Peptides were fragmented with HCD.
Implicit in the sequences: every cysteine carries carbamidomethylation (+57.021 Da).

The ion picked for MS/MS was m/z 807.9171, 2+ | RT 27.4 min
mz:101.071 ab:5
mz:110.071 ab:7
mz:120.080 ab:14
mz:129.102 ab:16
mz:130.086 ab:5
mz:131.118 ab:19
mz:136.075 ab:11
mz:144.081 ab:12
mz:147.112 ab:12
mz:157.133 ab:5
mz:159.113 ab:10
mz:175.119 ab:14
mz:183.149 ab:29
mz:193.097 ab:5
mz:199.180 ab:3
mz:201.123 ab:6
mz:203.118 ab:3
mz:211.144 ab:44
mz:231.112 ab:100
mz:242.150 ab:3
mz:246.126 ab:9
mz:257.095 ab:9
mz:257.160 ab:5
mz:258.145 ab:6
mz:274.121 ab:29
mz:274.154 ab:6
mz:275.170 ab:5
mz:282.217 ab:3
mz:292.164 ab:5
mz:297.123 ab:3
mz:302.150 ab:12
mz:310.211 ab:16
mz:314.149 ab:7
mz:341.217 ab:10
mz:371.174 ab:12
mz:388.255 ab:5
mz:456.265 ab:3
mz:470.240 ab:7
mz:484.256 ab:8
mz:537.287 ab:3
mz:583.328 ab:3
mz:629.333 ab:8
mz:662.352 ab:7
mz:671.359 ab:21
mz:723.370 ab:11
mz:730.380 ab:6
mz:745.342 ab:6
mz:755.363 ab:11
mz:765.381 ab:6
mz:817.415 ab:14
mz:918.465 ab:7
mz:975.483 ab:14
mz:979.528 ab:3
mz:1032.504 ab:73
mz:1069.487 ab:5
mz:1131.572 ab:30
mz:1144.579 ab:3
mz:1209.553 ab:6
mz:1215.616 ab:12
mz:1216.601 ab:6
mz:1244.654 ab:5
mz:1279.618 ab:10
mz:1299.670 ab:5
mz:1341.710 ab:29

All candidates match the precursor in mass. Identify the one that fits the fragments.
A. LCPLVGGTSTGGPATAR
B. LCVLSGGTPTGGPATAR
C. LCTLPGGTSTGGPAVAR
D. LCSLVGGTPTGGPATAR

LCPLVGGTSTGGPATAR, labeled A. Matches (b and y ions) = 15 for A, 6 for B, 4 for C and 6 for D.

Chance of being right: 99%
Ion assignments: y1 175.119, a2 246.126, b2 274.121, internal PLV 310.211, b3 371.174, a4 456.265, internal CPLV 470.240, b4 484.256, b5 583.328, y7 629.333, y15-H2O^2+ 662.352, y15^2+ 671.359, y8 730.380, y9 817.415, y10 918.465, y11 975.483, y12 1032.504, y13 1131.572, y14 1244.654, y15 1341.710